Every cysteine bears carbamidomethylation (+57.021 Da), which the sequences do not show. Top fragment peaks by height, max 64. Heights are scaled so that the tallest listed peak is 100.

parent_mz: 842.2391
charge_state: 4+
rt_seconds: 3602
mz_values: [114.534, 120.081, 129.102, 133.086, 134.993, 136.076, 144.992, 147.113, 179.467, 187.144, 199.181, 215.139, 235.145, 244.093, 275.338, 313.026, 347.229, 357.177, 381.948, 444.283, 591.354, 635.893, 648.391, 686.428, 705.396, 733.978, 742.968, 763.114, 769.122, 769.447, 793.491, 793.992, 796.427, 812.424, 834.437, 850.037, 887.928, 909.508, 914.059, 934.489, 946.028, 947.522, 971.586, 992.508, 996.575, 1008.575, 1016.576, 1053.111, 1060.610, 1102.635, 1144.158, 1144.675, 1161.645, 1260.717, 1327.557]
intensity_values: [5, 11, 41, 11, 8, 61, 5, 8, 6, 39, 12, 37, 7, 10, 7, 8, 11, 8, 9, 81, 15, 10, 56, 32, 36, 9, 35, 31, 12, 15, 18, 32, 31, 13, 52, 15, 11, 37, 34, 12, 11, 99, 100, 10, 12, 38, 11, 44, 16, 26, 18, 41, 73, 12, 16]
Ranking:
* ITKPPRPKPATLALTLQDYVTIIENFPSLK via the M+1 peak | high
Elemental formula: C157H258N38O43 | Monoisotopic mass: 3363.9170 Da | Intensity explained: 72% | Bond coverage: 17 of 29 | Source protein: Beta-defensin 127 (DEFB127, Q9H1M4) | Protein positions: 66-95 | Neutral mass: 3364.927 Da (M+1 peak)
Fragment ions:
immonium F 120.081
y1-H2O 129.102
immonium Y 136.076
y1 147.113
a2 187.144
b2 215.139
int(QD) 244.093
y3 347.229
int(LQD) 357.177
y4 444.283
y5 591.354
b13^2 686.428
y6 705.396
b14^2 742.968
b21^3 769.122
b15^2 793.491
b15^2 isotope 793.992
y7 834.437
b16^2 850.037
b17^2 914.059
y8 947.522
b18^2 971.586
b19^2 1053.111
y9 1060.610
b20^2 1102.635
b21-H2O^2 1144.158
b21-NH3^2 1144.675
y10 1161.645
y11 1260.717

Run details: Taxonomy: Homo sapiens. Digestion was done with trypsin. Fragmentation was carried out by HCD.